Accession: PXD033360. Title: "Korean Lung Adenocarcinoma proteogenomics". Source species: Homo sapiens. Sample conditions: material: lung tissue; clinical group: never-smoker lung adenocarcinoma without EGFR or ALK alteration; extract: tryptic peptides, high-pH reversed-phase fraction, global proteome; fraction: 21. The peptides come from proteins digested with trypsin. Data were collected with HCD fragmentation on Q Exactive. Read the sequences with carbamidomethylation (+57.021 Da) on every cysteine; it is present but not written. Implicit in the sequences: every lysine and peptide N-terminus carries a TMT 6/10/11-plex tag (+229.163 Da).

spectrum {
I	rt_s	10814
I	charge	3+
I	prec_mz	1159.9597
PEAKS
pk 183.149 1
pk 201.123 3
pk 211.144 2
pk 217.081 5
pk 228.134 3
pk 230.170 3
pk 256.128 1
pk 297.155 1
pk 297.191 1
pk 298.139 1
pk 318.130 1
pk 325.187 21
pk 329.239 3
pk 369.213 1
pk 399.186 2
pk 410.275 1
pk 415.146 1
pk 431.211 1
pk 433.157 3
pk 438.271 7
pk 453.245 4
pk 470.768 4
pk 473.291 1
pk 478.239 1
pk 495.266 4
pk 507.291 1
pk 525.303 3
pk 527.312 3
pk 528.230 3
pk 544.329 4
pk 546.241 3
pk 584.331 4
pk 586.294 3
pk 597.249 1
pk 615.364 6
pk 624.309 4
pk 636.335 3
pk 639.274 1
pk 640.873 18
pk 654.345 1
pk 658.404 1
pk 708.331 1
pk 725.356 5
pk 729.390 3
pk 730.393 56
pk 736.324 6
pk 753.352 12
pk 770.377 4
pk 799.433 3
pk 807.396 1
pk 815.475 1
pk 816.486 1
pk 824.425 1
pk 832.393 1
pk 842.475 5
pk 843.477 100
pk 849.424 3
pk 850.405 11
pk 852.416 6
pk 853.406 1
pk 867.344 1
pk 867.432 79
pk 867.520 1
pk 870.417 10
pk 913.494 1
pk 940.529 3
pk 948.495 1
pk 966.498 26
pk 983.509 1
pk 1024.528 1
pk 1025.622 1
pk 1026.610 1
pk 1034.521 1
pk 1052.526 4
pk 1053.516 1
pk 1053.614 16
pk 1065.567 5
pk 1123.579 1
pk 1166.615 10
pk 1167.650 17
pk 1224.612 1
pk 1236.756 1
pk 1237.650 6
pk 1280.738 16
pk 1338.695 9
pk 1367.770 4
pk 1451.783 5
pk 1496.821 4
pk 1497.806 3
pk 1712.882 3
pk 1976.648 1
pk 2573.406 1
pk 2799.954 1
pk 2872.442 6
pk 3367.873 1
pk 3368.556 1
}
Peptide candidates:
- VGSAADIPINISETDLSLLTATVVPPSGREEP 0.90
PTMs: only the fixed ones | Chemical formula: C149[13C]4H254N37[15N]O53 | Error: +3.4 ppm | Share of listed intensity explained: 52% | Bond coverage: 13 of 31 | From protein: Filamin-A (FLNA, P21333) | Position in protein: 1965-1996 | Termini: one end was not made by the enzyme | Residues whose order the peaks leave open: G2-S3, T14-D15, L16-P32
What each peak is:
843.48	b7
730.39	b6
325.19	internal-PIN
1167.65	b10
1280.74	b11
1053.61	b9
753.35	y7-H2O
850.41	y8-H2O
438.27	internal-IPIN
615.36	b5
217.08	internal-SE
624.31	internal-PPSGRE
1496.82	b13
1367.77	b12
495.27	internal-PPSGR
544.33	b4
940.53	b8
230.17	tag ion
329.24	b1
433.16	internal-SETD
1712.88	b15
525.30	internal-PINIS
228.13	internal-IN
201.12	internal-IS
211.14	internal-IP
431.21	internal-ISET
183.15	internal-IP-CO
1025.62	a9
473.29	b3
318.13	internal-SET
654.35	internal-PINISE